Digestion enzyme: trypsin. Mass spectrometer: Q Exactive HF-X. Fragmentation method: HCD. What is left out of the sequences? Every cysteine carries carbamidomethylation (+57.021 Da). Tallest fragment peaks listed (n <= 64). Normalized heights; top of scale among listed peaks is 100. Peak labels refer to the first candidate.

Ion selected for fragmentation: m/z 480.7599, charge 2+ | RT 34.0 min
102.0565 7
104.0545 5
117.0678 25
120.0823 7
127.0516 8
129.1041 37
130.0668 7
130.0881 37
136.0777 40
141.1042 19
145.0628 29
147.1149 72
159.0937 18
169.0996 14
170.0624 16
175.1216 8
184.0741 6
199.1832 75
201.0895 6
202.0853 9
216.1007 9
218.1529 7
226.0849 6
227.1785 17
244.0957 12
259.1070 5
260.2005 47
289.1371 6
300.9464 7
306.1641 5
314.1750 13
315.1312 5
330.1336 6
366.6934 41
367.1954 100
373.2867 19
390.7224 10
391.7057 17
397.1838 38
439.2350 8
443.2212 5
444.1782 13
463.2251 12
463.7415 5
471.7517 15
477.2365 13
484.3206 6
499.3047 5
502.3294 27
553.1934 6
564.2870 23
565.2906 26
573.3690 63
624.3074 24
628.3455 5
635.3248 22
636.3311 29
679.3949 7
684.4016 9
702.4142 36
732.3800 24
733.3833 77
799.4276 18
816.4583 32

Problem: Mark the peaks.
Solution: y1 = 147.1149 | y2 = 260.2005 | y3 = 373.2867 | y4 = 502.3294 | y5 = 573.3690 | y6 = 702.4142 | y7 = 816.4583 | b2 = 145.0628 | b3 = 259.1070 | y1-18 = 129.1041 | y1-17 = 130.0881 | y4-18 = 484.3206 | y6-18 = 684.4016 | y7-17 = 799.4276 | b2-18 = 127.0516 | a2 = 117.0678 | prec-18(2+) = 471.7517 | internal AEI = 314.1750 | internal EAE = 330.1336 | internal EAEI = 443.2212 | internal NEAE = 444.1782 | imm. E = 102.0565

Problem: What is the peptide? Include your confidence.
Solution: GSNEAEILK [99%]